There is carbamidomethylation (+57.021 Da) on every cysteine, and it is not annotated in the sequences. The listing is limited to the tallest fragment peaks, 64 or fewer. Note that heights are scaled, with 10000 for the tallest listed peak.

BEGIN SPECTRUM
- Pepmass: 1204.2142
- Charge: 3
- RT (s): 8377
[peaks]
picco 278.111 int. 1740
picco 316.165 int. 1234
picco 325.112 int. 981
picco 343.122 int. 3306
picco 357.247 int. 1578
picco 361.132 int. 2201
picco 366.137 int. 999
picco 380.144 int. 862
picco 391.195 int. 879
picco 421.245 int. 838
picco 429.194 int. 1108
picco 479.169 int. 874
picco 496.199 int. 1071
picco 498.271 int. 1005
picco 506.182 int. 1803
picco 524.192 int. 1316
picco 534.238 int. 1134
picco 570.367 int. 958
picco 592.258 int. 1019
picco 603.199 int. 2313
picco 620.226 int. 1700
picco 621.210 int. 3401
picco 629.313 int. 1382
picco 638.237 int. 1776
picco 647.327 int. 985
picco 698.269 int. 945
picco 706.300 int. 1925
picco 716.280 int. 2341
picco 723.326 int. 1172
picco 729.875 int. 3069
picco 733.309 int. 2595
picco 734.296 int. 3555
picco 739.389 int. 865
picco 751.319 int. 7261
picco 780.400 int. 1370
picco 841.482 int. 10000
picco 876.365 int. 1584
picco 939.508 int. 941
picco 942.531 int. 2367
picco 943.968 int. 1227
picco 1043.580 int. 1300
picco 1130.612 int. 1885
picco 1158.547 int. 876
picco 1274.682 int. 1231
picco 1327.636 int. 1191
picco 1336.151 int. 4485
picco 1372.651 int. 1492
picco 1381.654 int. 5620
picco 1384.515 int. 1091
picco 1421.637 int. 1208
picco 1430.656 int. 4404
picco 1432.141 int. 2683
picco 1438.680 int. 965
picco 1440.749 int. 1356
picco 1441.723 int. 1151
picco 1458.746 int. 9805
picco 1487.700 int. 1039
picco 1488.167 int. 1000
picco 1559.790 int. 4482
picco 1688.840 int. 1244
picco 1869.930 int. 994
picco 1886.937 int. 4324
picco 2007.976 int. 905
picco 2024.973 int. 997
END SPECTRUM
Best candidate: SGSEYNLPAFMSLCS(+79.97)PTETPSGSSTTPSSGRPLK 0.65 or SGSEYNLPAFMS(+79.97)LCSPTETPSGSSTTPSSGRPLK 0.25
Too few site-determining ions to place the modification firmly.
From protein: Protein bassoon (Bsn, O88778)
Organism: Rattus norvegicus
Fragment annotation for the first candidate:
y3 +PLK: 357.25
y5 +GR: 570.37
y8 +PSS: 841.48
y8^2: 421.25
y9 +T: 942.53
y10 +T: 1043.58
y11 +S: 1130.61
y15: 1458.75
y15^2: 729.88
y16 +T: 1559.79
y16^2: 780.40
y17 +E: 1688.84
y19 +PT: 1886.94
y19^2: 943.97
b4: 361.13
b5 +Y: 524.19
b6 +N: 638.24
b7 +L: 751.32
y13-NH3^2: 629.31
y15-H2O: 1440.75
y15-NH3: 1441.72
y23-H3PO4^2: 1158.55
y27-H3PO4^2: 1381.65
y27-H2O^2: 1421.64
b4-H2O: 343.12
b5-H2O: 506.18
b6-H2O: 620.23
b6-NH3: 621.21
b7-H2O: 733.31
b7-NH3: 734.30
a5: 496.20
a7: 723.33
internal YN: 278.11
internal PAF: 316.17
internal SEY: 380.14
internal YNL: 391.20
internal PTET: 429.19
internal PAFMS: 534.24

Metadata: Species in the dataset: Macaca mulatta and Rattus norvegicus. The proteins had been digested by trypsin. Tandem mass spectra were obtained on Q Exactive.